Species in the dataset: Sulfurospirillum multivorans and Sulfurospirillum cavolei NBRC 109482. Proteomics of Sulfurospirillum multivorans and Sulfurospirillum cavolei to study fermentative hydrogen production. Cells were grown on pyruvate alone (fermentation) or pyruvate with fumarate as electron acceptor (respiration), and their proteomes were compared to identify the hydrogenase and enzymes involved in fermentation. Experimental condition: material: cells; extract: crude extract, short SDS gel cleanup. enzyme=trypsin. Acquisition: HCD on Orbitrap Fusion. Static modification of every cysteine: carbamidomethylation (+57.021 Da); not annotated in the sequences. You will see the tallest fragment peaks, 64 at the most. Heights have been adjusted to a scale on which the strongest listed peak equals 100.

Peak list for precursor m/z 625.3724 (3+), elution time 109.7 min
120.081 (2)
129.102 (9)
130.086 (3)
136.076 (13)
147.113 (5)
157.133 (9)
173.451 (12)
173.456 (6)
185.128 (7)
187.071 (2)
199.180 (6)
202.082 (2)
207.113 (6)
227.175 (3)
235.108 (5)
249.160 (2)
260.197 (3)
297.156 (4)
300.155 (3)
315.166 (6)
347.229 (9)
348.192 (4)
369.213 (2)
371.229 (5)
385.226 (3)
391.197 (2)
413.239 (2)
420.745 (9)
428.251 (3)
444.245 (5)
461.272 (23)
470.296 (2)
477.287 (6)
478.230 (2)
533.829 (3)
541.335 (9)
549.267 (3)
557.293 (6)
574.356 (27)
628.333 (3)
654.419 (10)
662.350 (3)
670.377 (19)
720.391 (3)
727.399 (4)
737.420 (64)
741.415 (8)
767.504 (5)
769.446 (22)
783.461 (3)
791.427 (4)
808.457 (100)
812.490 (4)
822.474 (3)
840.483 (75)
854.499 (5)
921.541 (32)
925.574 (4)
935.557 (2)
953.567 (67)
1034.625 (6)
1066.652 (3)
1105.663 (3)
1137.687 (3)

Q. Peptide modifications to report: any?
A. Negative.

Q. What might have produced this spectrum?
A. GEIKEIVALIAYLNSLK (secure, 99%)

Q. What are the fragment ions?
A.
* 129.102 = y1-H2O
* 130.086 = y1-NH3
* 136.076 = imm Y
* 147.113 = y1
* 157.133 = internal-AL-CO
* 185.128 = internal-AL
* 187.071 = b2
* 199.180 = internal-LI-CO
* 202.082 = internal-NS
* 207.113 = internal-AY-CO
* 227.175 = internal-LI
* 235.108 = internal-AY
* 260.197 = y2
* 297.156 = internal-LNS-H2O
* 300.155 = b3
* 315.166 = internal-LNS
* 347.229 = y3
* 348.192 = internal-IAY
* 369.213 = y6^2
* 371.229 = internal-EIK
* 385.226 = b7^2
* 391.197 = internal-YLN
* 413.239 = internal-EIVA
* 420.745 = b8^2
* 428.251 = b4
* 444.245 = y4-NH3
* 461.272 = y4
* 470.296 = internal-KEIV
* 477.287 = b9^2
* 478.230 = internal-YLNS
* 533.829 = b10^2
* 557.293 = b5
* 574.356 = y5
* 670.377 = b6
* 720.391 = y6-NH3
* 737.420 = y6
* 769.446 = b7
* 791.427 = y7-NH3
* 808.457 = y7
* 812.490 = a8
* 822.474 = b8-H2O
* 840.483 = b8
* 921.541 = y8
* 925.574 = a9
* 935.557 = b9-H2O
* 953.567 = b9
* 1034.625 = y9
* 1066.652 = b10
* 1105.663 = y10
* 1137.687 = b11

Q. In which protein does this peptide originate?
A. Cbb3-type cytochrome c oxidase subunit CcoO (ccoO, A0AA86AN52, Sulfurospirillum multivorans), residues 205 to 221.

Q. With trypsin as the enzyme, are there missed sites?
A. 1, C-terminal to K4.

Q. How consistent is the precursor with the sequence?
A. +1.6 ppm, based on a calculated m/z of 625.3714.